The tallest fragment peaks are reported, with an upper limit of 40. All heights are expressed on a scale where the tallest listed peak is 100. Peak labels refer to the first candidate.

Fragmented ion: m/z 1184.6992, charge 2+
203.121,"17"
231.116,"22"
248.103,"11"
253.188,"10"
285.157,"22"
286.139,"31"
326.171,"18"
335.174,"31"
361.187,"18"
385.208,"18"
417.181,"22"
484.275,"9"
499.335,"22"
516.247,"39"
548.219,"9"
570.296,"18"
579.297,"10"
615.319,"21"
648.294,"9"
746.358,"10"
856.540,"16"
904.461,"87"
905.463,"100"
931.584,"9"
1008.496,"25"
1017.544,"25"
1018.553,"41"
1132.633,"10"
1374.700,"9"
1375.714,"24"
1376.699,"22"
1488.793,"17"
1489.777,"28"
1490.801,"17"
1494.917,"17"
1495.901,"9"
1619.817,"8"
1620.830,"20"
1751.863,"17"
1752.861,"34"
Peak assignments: 499.335 -> y4, 361.187 -> b3, 1494.917 -> y13, 856.540 -> y7, 248.103 -> b2
Candidate sequences:
1. (+43.01)-GFLFGPLVALNLNLPFIPVRK (prob. 0.30)

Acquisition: This sample is of Nematostella vectensis origin. Digestion protease: trypsin. The spectra come from Q Exactive, and fragmentation was by HCD.